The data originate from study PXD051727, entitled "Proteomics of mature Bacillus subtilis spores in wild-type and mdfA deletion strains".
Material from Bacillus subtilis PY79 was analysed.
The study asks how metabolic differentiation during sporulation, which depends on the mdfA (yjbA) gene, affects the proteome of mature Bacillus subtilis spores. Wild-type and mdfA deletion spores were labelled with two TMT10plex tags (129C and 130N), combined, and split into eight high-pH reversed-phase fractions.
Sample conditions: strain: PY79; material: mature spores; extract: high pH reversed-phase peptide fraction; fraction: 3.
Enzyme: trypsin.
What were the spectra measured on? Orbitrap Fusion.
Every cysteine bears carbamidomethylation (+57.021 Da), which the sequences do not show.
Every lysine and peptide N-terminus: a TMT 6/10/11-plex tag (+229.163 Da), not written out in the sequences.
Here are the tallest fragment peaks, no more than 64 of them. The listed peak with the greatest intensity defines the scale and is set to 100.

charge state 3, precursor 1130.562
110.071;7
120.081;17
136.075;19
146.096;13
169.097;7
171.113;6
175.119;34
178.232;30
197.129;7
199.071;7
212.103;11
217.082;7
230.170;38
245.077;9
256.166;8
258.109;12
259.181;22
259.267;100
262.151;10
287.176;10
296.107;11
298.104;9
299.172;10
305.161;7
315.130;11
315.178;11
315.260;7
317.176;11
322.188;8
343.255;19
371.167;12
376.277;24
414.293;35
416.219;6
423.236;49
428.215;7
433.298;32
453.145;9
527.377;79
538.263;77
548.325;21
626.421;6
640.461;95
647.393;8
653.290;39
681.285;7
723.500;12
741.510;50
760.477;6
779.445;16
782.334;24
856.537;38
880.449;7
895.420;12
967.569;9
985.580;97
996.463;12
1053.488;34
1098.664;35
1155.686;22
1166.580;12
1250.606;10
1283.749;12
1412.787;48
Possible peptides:
1. LALITN(deam)ELGQEVLCYEM(ox)LGTIEN(deam)DTFR (99%)
Calculated mass: 3388.6621 Da | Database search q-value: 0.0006 | Protein: Sporulation protein YpeB (ypeB, P38490) | Measured neutral mass: 3388.664 Da | Residues whose order the peaks leave open: V12-M17
Peaks accounted for: b7 at 985.580 | b4 at 640.461 | b3 at 527.377 | y4 at 538.263 | b5 at 741.510 | y3 at 423.236 | b11 at 1412.787 | y5 at 653.290 | tag ion at 230.170 | b6 at 856.537 | b2 at 414.293 | b8 at 1098.664 | y1 at 175.119 | y9 at 1053.488 | y6 at 782.334 | b9 at 1155.686 | b1 at 343.255 | immonium Y at 136.075 | immonium F at 120.081 | int(QE) at 258.109 | y10 at 1166.580 | y8 at 996.463 | y7 at 895.420 | b5-18 at 723.500 | b10 at 1283.749 | int(GQE) at 315.130 | int(LGQ) at 299.172 | int(N(deam)E) at 245.077 | b7-18 at 967.569 | int(CYE) at 453.145 | y2 at 322.188 | int(TN(deam)-18) at 199.071 | int(ELGQ) at 428.215 | y2-17 at 305.161 | a1 at 315.260 | int(TN(deam)) at 217.082 | int(LG) at 171.113